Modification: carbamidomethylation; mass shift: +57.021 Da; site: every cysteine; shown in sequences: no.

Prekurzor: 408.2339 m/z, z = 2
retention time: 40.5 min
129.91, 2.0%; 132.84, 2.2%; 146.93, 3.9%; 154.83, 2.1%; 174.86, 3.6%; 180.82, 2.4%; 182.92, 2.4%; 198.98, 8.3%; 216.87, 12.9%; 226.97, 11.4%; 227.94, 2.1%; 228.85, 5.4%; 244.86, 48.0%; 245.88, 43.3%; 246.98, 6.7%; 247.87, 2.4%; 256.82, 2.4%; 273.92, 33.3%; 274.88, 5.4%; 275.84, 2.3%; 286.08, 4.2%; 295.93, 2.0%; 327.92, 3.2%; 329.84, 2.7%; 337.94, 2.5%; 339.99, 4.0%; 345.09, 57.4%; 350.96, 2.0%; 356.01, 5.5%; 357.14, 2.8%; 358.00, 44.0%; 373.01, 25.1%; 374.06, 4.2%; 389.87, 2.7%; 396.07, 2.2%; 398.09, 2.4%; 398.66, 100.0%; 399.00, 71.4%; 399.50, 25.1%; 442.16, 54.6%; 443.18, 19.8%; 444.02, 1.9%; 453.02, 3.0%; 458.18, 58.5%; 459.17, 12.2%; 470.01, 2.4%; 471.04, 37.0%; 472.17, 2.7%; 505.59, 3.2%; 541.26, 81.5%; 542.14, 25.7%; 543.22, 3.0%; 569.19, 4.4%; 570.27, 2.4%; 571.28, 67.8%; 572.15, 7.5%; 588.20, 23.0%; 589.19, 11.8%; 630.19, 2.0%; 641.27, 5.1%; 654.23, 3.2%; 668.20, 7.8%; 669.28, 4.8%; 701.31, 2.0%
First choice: DELLAVR - tentative, 50%; alternatively DELIAVR - tentative, 50%
These differ only by I and L, which have the same mass.
Precursor neutral mass: 814.453 Da
Marked peaks under the best match: a2 216.87, b2-H2O 226.97, b2 244.86, y2 273.92, b3-H2O 339.99, y3 345.09, b3 358.00, parent-H2O++ 399.00, b4-H2O 453.02, y4 458.18, y4 isotope 459.17, b4 471.04, b4 isotope 472.17, y5 571.28, y5 isotope 572.15, b6 641.27

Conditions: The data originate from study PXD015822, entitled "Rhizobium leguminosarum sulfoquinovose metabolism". Material from Rhizobium cf. leguminosarum was analysed. The digest was prepared with trypsin. Setup: LTQ Orbitrap Elite, CID. Fragment masses are of low resolution, good to about 0.5 m/z.